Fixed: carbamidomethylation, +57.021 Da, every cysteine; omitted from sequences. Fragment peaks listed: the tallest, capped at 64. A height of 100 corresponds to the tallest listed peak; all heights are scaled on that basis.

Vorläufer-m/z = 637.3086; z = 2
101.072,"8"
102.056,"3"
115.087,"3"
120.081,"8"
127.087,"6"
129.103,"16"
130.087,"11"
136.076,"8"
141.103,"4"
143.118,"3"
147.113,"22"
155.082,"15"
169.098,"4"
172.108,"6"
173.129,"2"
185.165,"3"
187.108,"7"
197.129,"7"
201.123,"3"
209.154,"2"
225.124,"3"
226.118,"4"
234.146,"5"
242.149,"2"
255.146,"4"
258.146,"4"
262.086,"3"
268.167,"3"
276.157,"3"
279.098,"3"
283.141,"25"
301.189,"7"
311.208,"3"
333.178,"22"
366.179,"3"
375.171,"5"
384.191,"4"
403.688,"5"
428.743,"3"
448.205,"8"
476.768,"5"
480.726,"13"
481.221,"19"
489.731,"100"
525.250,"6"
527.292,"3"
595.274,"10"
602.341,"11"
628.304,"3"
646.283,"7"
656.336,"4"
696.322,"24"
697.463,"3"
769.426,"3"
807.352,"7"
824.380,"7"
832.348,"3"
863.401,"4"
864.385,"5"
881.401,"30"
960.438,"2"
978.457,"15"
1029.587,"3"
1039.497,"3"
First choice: [-17.0265]-QLAPGQTFDGEK
Probability correct: 0.99
Formula: C56H84N14O20; Calculated monoisotopic mass: 1272.5986 Da; Precursor error: +3.2 ppm; Source protein: Long-chain fatty acid transport protein 5 (SLC27A5, Q9Y2P5); Order not fixed by the main ion series: Q1-L2
Assignments:
y1	147.113
y2	276.157
y3	333.178
y4	448.205
y5	595.274
y6	696.322
y7	824.380
y8	881.401
y9	978.457
y9²⁺	489.731
y10²⁺	525.250
b2	225.124
y1-H2O	129.103
y1-NH3	130.087
y2-H2O	258.146
y7-NH3	807.352
y7-H2O²⁺	403.688
y9-H2O	960.438
y9-H2O²⁺	480.726
y9-NH3²⁺	481.221
a2	197.129
a3	268.167
precursor-H2O²⁺	628.304
internal PG-CO	127.087
internal AP-CO	141.103
internal PG	155.082
internal AP	169.098
internal APG	226.118
internal PGQ	283.141
internal PGQT	384.191
internal PGQTFD	646.283
imm. Q	101.072
imm. E	102.056
imm. F	120.081

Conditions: Sampled organism(s): Homo sapiens. Conditions of this sample: method: Q Exactive, LC-MS/MS. Precursors were fragmented using HCD.